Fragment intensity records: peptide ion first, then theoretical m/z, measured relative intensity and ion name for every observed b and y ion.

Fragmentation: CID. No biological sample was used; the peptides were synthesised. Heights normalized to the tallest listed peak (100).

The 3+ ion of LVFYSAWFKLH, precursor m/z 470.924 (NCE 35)
213.1598   14 b2,
444.7400   1 y7++,
526.2716   6 y8++,
599.8058   100 y9++,
649.3400   4 y10++

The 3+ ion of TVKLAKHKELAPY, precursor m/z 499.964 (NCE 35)
182.0812   1 y1,
201.1234   4 b2,
279.1339   48 y2,
321.2209   2 b6++,
329.2183   1 b3,
350.1711   4 y3,
389.7503   2 b7++,
429.2294   25 y7++,
442.3024   8 b4,
453.7978   3 b8++,
463.2551   1 y4,
513.3395   5 b5,
518.3191   2 b9++,
528.7955   2 y9++,
574.8611   12 b10++,
585.3375   8 y10++,
592.2977   2 y5,
610.3797   100 b11++,
641.4344   9 b6,
649.3850   62 y11++,
658.9061   7 b12++,
698.9192   3 y12++,
720.3926   4 y6,
778.4934   3 b7,
857.4516   4 y7

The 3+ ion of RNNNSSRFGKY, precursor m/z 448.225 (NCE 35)
136.0793   11 b2++,
182.0812   16 y1,
250.1222   1 b4++,
271.1513   2 b2,
293.6382   2 b5++,
367.1976   2 y3,
385.1942   5 b3,
415.2048   7 b7++,
422.7192   5 y7++,
479.7407   1 y8++,
488.7390   4 b8++,
499.2372   6 b4,
514.2660   2 y4,
517.2498   9 b9++,
581.2972   100 b10++,
586.2692   2 b5,
593.7836   2 y10++,
757.3992   2 y6

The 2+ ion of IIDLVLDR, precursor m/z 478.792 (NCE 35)
175.1190   5 y1,
227.1754   28 b2,
290.1459   10 y2,
342.2024   15 b3,
403.2299   29 y3,
422.2504   2 y7++,
455.2864   13 b4,
502.2984   22 y4,
554.3548   19 b5,
615.3824   11 y5,
667.4389   6 b6,
730.4094   100 y6,
782.4658   2 b7,
843.4935   4 y7

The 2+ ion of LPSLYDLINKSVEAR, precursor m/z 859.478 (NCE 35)
246.1561   6 y2,
298.1761   5 b3,
375.1987   4 y3,
411.2602   3 b4,
474.2671   6 y4,
515.3062   3 y9++,
561.2991   25 y5,
572.8196   2 y10++,
574.3235   6 b5,
622.8479   4 b11++,
654.3513   12 y11++,
672.3821   5 b12++,
689.3940   32 y6,
710.8934   17 y12++,
736.9034   2 b13++,
754.4094   40 y13++,
772.4219   1 b14++,
802.4345   45 b7,
803.4370   100 y7,
915.5186   9 b8,
916.5211   39 y8,
1029.6051   43 y9,
1144.6321   36 y10,
1157.6565   7 b10,
1244.6885   3 b11,
1307.6954   26 y11,
1343.7570   3 b12,
1420.7794   5 y12,
1472.7996   17 b13,
1507.8115   9 y13,
1543.8367   4 b14

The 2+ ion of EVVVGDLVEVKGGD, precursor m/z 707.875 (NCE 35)
229.1183   10 b2,
248.0877   5 y3,
328.1867   22 b3,
376.1827   100 y4,
427.2551   13 b4,
466.2402   3 y9++,
475.2511   46 y5,
484.2766   8 b5,
544.2852   10 y11++,
584.3346   5 b11++,
593.8193   35 y12++,
599.3035   8 b6,
604.2937   81 y6,
612.8453   18 b12++,
641.3561   12 b13++,
643.3535   1 y13++,
712.3876   12 b7,
811.4560   45 b8,
816.4462   20 y8,
931.4731   19 y9,
940.4986   35 b9,
988.4946   94 y10,
1039.5670   72 b10,
1087.5630   53 y11,
1167.6620   15 b11,
1186.6313   19 y12,
1224.6835   2 b12

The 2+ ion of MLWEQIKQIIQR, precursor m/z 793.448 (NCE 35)
245.1318   2 b2,
303.1775   7 y2,
393.2532   2 y6++,
416.2616   16 y3,
431.2112   8 b3,
513.8246   3 y8++,
529.3456   26 y4,
560.2537   14 b4,
578.3458   12 y9++,
585.8206   2 b9++,
642.3627   2 b10++,
657.4042   60 y5,
671.3855   74 y10++,
688.3123   14 b5,
706.3920   5 b11++,
727.9276   20 y11++,
785.4992   100 y6,
801.3964   10 b6,
898.5833   35 y7,
929.4913   2 b7,
1026.6418   31 y8,
1057.5499   11 b8,
1155.6844   21 y9,
1170.6340   10 b9,
1283.7180   7 b10,
1341.7638   8 y10,
1411.7766   5 b11

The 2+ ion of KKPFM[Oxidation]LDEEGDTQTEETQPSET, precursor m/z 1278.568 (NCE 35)
433.1929   18 y4,
561.2515   4 y5,
648.3538   1 b5,
662.2991   2 y6,
761.4379   3 b6,
791.3417   2 y7,
818.8798   5 b14++,
876.4648   12 b7,
883.4011   2 b15++,
920.3843   2 y8,
947.9224   5 b16++,
998.4462   8 b17++,
1005.5074   6 b8,
1021.4320   14 y9,
1062.4755   100 b18++,
1111.0020   5 b19++,
1134.5499   11 b9,
1149.4906   2 y10,
1154.5179   7 b20++,
1191.5714   3 b10,
1214.5209   4 y21++,
1219.0392   53 b21++,
1250.5383   8 y11,
1306.5984   25 b11,
1407.6461   4 b12,
1422.5867   3 y13,
1535.7046   10 b13,
1551.6293   1 y14,
1636.7523   5 b14,
1680.6719   6 y15,
1765.7949   10 b15,
1894.8375   9 b16,
1995.8851   8 b17

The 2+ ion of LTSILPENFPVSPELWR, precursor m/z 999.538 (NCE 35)
361.1983   1 y2,
415.2551   3 b4,
474.2823   2 y3,
492.2691   3 y8++,
528.3392   6 b5,
622.8248   2 y10++,
625.3920   1 b6,
687.3461   2 y11++,
700.3777   14 y5,
735.8724   24 y12++,
754.4345   3 b7,
787.4097   16 y6,
792.4145   14 y13++,
848.9565   4 y14++,
868.4775   6 b8,
886.4781   5 y7,
892.4725   7 y15++,
942.9963   4 y16++,
983.5309   40 y8,
1015.5459   7 b9,
1112.5986   3 b10,
1130.5994   11 y9,
1211.6670   9 b11,
1244.6422   7 y10,
1298.6991   9 b12,
1373.6848   2 y11,
1395.7518   1 b13,
1470.7375   100 y12,
1524.7944   1 b14,
1583.8217   9 y13,
1637.8785   1 b15,
1823.9578   2 b16

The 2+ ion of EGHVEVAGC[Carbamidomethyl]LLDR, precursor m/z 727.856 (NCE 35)
290.1459   8 y2,
324.1302   21 b3,
361.6770   4 b7++,
403.2299   8 y3,
423.1987   21 b4,
516.3140   12 y4,
552.2413   29 b5,
583.2872   8 b11++,
634.8244   88 y11++,
640.8006   4 b12++,
651.3097   38 b6,
663.3351   38 y12++,
676.3447   17 y5,
722.3468   12 b7,
733.3661   33 y6,
779.3682   4 b8,
804.4033   75 y7,
903.4717   46 y8,
939.3989   8 b9,
1032.5143   100 y9,
1052.4829   4 b10,
1131.5826   38 y10,
1165.5670   8 b11,
1280.5940   8 b12

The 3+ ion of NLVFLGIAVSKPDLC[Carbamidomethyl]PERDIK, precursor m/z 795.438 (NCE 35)
260.1969   4 y2,
327.2027   10 b3,
375.2238   1 y3,
474.2711   4 b4,
515.7711   10 y8++,
587.3552   4 b5,
621.8110   5 y10++,
644.3766   3 b6,
685.8585   4 y11++,
729.3745   11 y12++,
757.4203   10 y6,
778.9087   16 y13++,
814.4272   22 y14++,
828.4978   3 b8,
870.9693   11 y15++,
899.4800   66 y16++,
927.5662   3 b9,
956.0220   34 y17++,
1005.5457   2 b18++,
1014.5983   3 b10,
1029.5563   100 y18++,
1030.5350   36 y8,
1063.0592   60 b19++,
1079.0905   62 y19++,
1119.6012   3 b20++,
1242.6147   2 y10,
1354.7729   3 b13

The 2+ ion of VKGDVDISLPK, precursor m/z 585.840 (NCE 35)
228.1707   9 b2,
244.1656   10 y2,
357.2496   2 y3,
400.2191   6 b4,
444.2816   4 y4,
499.2875   3 b5,
536.3058   44 y10++,
557.3657   12 y5,
614.3144   8 b6,
672.3926   9 y6,
727.3985   3 b7,
771.4611   10 y7,
814.4305   2 b8,
886.4880   5 y8,
927.5146   19 b9,
943.5095   100 y9

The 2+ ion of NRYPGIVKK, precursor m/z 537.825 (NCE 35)
271.1513   5 b2,
275.2078   12 y2,
351.1901   1 b6++,
374.2762   7 y3,
434.2146   7 b3,
464.7718   2 b8++,
480.8031   2 y8++,
531.2674   1 b4,
588.2889   3 b5,
641.4344   5 y6,
701.3729   37 b6,
800.4413   100 b7,
804.4978   5 y7,
928.5363   46 b8